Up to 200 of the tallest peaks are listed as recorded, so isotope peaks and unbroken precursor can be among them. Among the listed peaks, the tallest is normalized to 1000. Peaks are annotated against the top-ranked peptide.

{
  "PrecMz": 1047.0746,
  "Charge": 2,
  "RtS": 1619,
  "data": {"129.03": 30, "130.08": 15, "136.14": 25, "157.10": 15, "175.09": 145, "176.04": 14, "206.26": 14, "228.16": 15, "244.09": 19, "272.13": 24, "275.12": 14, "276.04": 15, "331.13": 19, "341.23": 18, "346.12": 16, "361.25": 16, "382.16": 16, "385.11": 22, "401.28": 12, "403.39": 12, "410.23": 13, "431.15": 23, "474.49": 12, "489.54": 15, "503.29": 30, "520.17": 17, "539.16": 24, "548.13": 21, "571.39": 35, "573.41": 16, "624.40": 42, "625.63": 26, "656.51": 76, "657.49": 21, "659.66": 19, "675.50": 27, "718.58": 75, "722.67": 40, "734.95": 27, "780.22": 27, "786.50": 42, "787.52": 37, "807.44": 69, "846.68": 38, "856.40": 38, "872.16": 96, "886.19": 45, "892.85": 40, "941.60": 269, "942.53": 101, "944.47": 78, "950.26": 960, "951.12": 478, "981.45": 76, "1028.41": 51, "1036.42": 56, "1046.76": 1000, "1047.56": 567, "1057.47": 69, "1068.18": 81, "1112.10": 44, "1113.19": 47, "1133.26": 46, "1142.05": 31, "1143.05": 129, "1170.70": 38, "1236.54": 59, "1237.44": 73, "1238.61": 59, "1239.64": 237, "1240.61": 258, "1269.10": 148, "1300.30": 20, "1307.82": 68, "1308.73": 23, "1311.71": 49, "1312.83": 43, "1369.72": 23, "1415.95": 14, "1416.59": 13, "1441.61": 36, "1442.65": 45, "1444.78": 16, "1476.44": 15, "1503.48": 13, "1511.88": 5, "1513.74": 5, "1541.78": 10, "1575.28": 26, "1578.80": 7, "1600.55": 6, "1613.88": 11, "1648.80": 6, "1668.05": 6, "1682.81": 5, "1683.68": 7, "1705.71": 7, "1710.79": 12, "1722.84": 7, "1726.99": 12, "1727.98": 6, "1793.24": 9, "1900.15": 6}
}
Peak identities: 175.09 y(1), 807.44 y(7), 944.47 y(8), 1057.47 y(9), 1170.70 y(10), 1307.82 y(11), 786.50 b(7), 1036.42 b(9), 981.45 y(17)-H2O^2+, 136.14 Y immonium, 1308.73 y(11) iso1
Call: LSGVYEHHILHPHALLTR 0.99
Modified residues: none
Intensity explained: 10%
Bonds covered: 6 of 17
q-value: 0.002
Residues whose order the peaks leave open: L1-H7, P12-T17

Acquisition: Enzyme: trypsin. MS instrument: Orbitrap Fusion | fragmentation: HCD. Low-resolution MS/MS; allow 0.5 m/z on fragment masses.